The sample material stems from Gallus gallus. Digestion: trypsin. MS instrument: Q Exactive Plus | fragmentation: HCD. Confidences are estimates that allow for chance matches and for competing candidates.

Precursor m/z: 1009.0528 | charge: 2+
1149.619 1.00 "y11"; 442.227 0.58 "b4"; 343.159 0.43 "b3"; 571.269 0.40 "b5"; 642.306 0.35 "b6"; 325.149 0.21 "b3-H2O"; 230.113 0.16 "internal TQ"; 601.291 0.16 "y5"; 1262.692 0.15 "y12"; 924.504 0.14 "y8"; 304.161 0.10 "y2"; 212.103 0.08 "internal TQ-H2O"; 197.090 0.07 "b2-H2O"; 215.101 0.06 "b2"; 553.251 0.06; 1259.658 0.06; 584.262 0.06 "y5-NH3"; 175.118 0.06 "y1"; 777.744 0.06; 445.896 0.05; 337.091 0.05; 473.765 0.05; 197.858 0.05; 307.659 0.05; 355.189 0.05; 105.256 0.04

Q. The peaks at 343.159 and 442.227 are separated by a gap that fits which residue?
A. That is a gap of 99.068, so it matches valine (V) (residue mass 99.068).

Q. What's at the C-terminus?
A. R, that is, arginine.

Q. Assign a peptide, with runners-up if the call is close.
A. [Acetyl]-ATQVEALLPGAPLLPAEER
ID confidence: 0.99

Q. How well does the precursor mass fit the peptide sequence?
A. Computed m/z 1009.0519, giving +0.9 ppm error.

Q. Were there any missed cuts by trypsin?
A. No missed sites.